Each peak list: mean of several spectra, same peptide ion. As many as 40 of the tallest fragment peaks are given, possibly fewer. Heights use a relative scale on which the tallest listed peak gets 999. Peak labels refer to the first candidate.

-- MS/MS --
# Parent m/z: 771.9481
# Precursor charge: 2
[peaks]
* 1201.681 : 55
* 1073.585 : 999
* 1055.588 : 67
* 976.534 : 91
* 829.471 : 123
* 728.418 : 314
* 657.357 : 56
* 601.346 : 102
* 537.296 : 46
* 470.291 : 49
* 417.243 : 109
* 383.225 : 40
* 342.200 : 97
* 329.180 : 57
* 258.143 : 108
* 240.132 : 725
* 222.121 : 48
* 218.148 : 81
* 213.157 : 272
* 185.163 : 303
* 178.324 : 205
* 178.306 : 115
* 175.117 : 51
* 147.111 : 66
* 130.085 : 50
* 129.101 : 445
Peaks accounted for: 1073.585 [y10] | 240.132 [internal EK-H2O] | 129.101 [y1-H2O] | 728.418 [y7] | 185.163 [a2] | 213.157 [b2] | 829.471 [y8] | 417.243 [y4] | 258.143 [internal EK] | 601.346 [y11++] | 342.200 [b3] | 976.534 [y9] | 218.148 [y2] | 1055.588 [y10-H2O] | 147.111 [y1] | 329.180 [y3-NH3] | 657.357 [y12-NH3++] | 1201.681 [y11] | 130.085 [y1-NH3] | 470.291 [b4] | 537.296 [y10++] | 383.225 [internal PTLA]
Proposed peptide: LVEKPFTPTLAQAK
Est. probability: 0.99
Calculated mass: 1541.8817 Da | Taxon: Escherichia coli

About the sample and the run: Sample source (organism): Escherichia coli. MS2 fragmentation method: HCD.